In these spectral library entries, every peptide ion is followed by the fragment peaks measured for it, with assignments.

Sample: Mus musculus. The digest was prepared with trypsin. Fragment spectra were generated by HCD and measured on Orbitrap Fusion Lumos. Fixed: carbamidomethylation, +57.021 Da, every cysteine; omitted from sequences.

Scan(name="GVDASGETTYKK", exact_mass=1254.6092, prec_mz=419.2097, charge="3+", productMz=[120.080,129.102,130.086,136.075,141.065,143.117,145.060,147.112,149.023,157.096,159.076,159.091,173.495,175.118,181.060,187.071,198.086,199.071,199.107,216.097,225.097,240.134,251.102,256.092,258.144,262.150,272.124,274.103,275.171,275.207,277.118,292.165,346.208,348.156,359.204,366.687,376.203,387.176,413.717,433.204,438.270,448.228,454.168,457.236,475.251,484.789,492.753,522.267,539.320,541.752,550.268,569.283,585.262,618.322,622.321,640.367,648.259,668.348,693.369,694.369,733.353,769.409,826.431,913.464], intensity=[4,100,8,13,5,3,4,14,24,17,39,5,6,9,8,23,3,4,3,15,4,4,6,4,6,3,3,5,3,12,6,6,12,6,7,3,3,3,4,3,5,3,3,15,6,4,3,5,7,3,4,5,8,5,27,12,5,3,3,5,8,4,18,23], ann=["","a(2)","y(1)-NH3","immonium Y","internal AS-H2O","","internal SG","y(1)","","b(2)","internal AS","","","","","internal DA","internal ASG-H2O","","","internal ASG","","","","internal DAS-H2O","","","b(3)","internal DAS","","y(2)","","internal YK","","","","","y(6)-H2O^2","","y(7)^2","","y(3)","y(8)-H2O^2","","y(8)^2","","","y(9)^2","","y(4)","y(10)-NH3^2","y(10)^2","","","","","y(5)","","","","","","y(6)","y(7)","y(8)"])
Match confidence: 0.99

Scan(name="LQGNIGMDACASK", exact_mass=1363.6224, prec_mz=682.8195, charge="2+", productMz=[120.080,129.102,130.086,131.117,136.076,147.112,167.019,169.014,173.485,173.503,175.118,176.106,178.052,183.148,210.024,211.008,215.138,221.128,225.122,234.144,242.149,243.133,258.143,354.065,368.192,396.188,413.216,536.252,549.764,569.309,571.384,617.770,626.816,640.336,651.276,654.281,674.799,685.421,739.350,744.425,746.443,782.323,798.382,826.365,839.339,841.337,846.467,847.417,855.389,859.466,870.441,873.468,944.528,947.496,952.427,965.454,986.547,987.552,988.524,989.458,992.429,1116.549,1123.491,1155.567], intensity=[16,18,9,38,9,15,91,15,13,13,13,15,18,13,56,11,37,11,17,13,41,26,14,11,18,15,25,19,12,17,10,10,53,12,13,19,13,11,12,57,9,9,31,13,100,19,12,11,11,11,11,23,15,28,15,10,24,30,20,23,9,11,58,21], ann=["","y(1)-H2O","y(1)-NH3","","","y(1)","","","","","","","","","","","","","b(2)-NH3","y(2)","b(2)","","","","","b(4)-NH3","b(4)","y(5)","","","","y(12)-NH3^2","","","y(6)","","","","","","","y(7)","","","y(8)","","","","","","","","","","y(9)","","","","","","","","y(11)",""])
Match confidence: 0.99

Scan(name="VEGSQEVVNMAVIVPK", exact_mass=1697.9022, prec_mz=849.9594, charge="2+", productMz=[129.102,147.113,169.133,173.492,173.509,175.119,197.128,199.180,201.123,210.026,216.098,226.155,228.135,229.118,244.166,246.181,255.107,258.108,273.120,286.140,296.197,338.208,343.235,366.142,384.151,402.163,409.245,416.197,442.303,456.318,483.223,501.232,506.296,513.196,513.341,515.265,529.282,555.386,577.371,590.268,605.366,611.326,612.266,614.335,626.423,628.348,630.274,701.347,704.435,710.383,711.336,727.418,729.342,743.369,757.466,871.504,942.436,970.576,1069.645,1073.499,1128.556,1144.528,1198.686,1326.759], intensity=[11,14,33,29,5,5,15,7,20,6,6,11,5,30,86,13,5,6,7,13,25,24,26,5,8,12,46,12,100,10,6,13,12,9,13,12,11,7,9,7,33,6,10,9,15,15,11,5,5,7,7,13,8,5,7,25,8,36,20,7,5,6,16,5], ann=["y(1)-H2O","y(1)","internal VP-CO","","","","internal VP","","a(2)","","internal SQ","y(2)-H2O","","b(2)","y(2)","","internal GSQ-H2O","internal QE","internal GSQ","b(3)","","","y(3)","","","internal EGSQ","","internal VNMA","","y(4)","b(5)-H2O","b(5)","","","","","","y(5)","","","","","b(6)-H2O","","y(6)","","b(6)","a(7)","","","b(7)-H2O","","b(7)","","y(7)","y(8)","","y(9)","y(10)","b(10)","","b(11)","y(11)",""])
Match confidence: 0.99

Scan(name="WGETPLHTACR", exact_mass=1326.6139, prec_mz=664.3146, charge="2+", productMz=[129.102,143.117,147.112,159.091,167.019,169.015,171.112,173.484,173.504,175.118,178.052,210.025,244.108,260.197,288.133,300.156,306.145,359.209,359.266,371.229,373.153,377.216,387.203,400.036,405.213,427.719,472.291,473.275,478.241,490.304,500.288,506.241,507.238,518.299,570.819,571.276,579.825,603.348,608.238,615.339,619.326,644.300,646.396,646.798,655.317,655.806,716.435,747.388,749.383,771.304,787.472,834.420,836.424,854.436,900.556,947.506,948.510,949.508,955.483,1029.604,1068.499,1124.504,1141.554,1158.646], intensity=[30,14,21,28,90,27,26,17,18,19,38,31,15,65,27,12,39,22,23,18,17,26,55,34,45,18,13,14,16,40,44,15,38,27,12,17,21,17,13,23,23,22,38,13,13,66,23,16,12,14,50,29,27,100,27,46,53,66,15,18,12,12,16,22], ann=["","","","immonium W","","","","","","y(1)","","","b(2)","","","","","","","","b(3)","","","","","y(7)^2","","","y(8)^2","","","","y(4)","","","y(10)^2","","","","","","y(5)","","","precursor-H2O^2","precursor-NH3^2","","","","","","","y(7)-H2O","y(7)","","","","","y(8)","","","y(10)-NH3","y(10)",""])
Match confidence: 0.99